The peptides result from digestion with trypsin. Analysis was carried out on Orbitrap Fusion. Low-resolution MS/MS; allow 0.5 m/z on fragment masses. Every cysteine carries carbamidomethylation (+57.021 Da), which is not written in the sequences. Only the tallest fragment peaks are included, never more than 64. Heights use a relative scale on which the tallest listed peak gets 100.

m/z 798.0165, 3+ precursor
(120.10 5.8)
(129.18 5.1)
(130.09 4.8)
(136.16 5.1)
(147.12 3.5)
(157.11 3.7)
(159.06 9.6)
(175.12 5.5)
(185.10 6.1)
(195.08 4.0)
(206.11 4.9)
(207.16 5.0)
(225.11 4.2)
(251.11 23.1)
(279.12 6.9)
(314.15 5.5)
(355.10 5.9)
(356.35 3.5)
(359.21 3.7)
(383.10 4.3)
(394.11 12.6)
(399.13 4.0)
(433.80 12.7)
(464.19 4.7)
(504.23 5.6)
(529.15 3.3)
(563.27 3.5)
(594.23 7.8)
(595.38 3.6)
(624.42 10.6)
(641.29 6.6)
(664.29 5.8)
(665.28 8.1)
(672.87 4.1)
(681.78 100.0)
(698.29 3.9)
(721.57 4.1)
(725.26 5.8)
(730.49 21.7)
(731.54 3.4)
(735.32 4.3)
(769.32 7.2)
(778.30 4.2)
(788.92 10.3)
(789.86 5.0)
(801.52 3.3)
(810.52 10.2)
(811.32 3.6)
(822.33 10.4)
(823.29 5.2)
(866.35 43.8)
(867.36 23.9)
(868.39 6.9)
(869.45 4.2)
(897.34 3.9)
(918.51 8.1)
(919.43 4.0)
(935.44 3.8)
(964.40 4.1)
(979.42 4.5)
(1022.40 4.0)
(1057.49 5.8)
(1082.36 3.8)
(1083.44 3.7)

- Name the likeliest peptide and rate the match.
  MFDYTDCPDGPNLPGAHSIER
Estimated confidence: 99%
Close rivals: nothing close

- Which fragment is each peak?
  120.10 is F immonium, 136.16 is Y immonium, 157.11 is y(1)-18, 175.12 is y(1), 251.11 is a(2), 279.12 is b(2), 394.11 is b(3), 433.80 is y(8)(2+), 504.23 is y(4), 624.42 is y(12)(2+), 641.29 is y(5), 681.78 is y(13)(2+), 730.49 is y(14)(2+), 769.32 is y(7), 810.52 is y(15)(2+), 866.35 is y(8), 867.36 is y(8) isotope, 918.51 is y(17)(2+), 1057.49 is y(19)(2+)

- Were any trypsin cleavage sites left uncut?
  No site was missed.

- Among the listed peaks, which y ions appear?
  y1, y4, y5, y7, y8, y12, y13, y14, y15, y17 and y19.

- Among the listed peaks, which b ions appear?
  b2 and b3.

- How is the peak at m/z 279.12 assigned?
  The identity of the m/z 279.12 peak is b(2): the first 2 residues (MF), charge 1+.